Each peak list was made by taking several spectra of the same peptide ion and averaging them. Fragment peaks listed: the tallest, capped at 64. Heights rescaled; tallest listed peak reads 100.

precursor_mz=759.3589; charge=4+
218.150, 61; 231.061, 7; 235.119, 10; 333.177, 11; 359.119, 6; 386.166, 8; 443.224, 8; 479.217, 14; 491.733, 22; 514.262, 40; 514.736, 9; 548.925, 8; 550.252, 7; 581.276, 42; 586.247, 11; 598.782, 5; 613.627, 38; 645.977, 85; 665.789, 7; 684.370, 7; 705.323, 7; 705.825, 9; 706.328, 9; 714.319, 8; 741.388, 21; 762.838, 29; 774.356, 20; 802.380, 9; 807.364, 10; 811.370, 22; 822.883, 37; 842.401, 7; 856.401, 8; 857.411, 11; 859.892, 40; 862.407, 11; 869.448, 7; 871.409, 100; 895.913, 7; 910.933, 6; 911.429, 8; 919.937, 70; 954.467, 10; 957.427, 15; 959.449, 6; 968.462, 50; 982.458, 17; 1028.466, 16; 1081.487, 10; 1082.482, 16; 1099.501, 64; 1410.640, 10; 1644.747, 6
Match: DDQGGLKQDAAPPPPHAIEDGYRGTDDAK (99%)
Elemental formula: C128H196N38O48; Matched intensity: 78%; Protein match: Uncharacterized protein YdeI (ydeI, P31130); Taxon: Escherichia coli; Residues whose order the peaks leave open: G4-L6, K7-Q8, A17-D20, G21-D26, A28-K29
Marked peaks: 871.409 y16 2+, 645.977 y18 3+, 919.937 y17 2+, 1099.501 b11, 218.150 y2, 968.462 y18 2+, 581.276 y16 3+, 613.627 y17 3+, 822.883 y15 2+, 491.733 y9 2+, 774.356 y14 2+, 982.458 y9, 1028.466 b10, 1082.482 b11-NH3, 957.427 b9, 479.217 b9 2+, 862.407 y16-H2O 2+, 333.177 y3, 586.247 b6, 235.119 int(PH), 1081.487 b11-H2O, 1410.640 y13, 705.825 y13 2+, 706.328 y13 2+ iso1, 514.736 b10 2+, 548.925 y15 3+, 443.224 int(KQDA), 386.166 int(QDAA), 911.429 y17-NH3 2+, 231.061 b2, 842.401 b8, 550.252 b11 2+, 1644.747 y15, 910.933 y17-H2O 2+, 959.449 y18-H2O 2+, 359.119 b3, 598.782 b12 2+

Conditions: Source species: Escherichia coli. Fragmentation type: HCD.